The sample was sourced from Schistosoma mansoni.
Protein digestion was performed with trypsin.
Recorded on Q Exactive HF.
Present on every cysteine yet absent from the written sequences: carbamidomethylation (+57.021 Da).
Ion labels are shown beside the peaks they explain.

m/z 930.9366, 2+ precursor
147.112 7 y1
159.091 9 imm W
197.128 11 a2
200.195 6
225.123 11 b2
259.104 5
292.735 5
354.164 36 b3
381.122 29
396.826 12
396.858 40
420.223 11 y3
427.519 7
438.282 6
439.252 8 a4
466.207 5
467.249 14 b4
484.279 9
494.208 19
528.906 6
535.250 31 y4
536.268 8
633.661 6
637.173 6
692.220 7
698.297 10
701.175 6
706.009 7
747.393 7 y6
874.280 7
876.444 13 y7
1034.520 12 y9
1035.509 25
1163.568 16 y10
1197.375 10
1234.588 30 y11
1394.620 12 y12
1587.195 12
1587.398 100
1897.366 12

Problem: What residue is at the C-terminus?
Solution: Lysine (K)

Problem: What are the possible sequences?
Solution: (pyro)-QLELCAESAELVDSWK
Certainty: 0.99

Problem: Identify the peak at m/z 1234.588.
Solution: The m/z 1234.588 peak is y11, meaning the last 11 residues (AESAELVDSWK), charge 1+.

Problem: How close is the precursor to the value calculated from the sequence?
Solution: The theoretical m/z is 930.9378, which gives an error of -1.3 ppm.

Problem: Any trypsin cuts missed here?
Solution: No missed cleavages.

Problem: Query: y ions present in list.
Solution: y1, y3, y4, y6, y7, y9, y10, y11 and y12.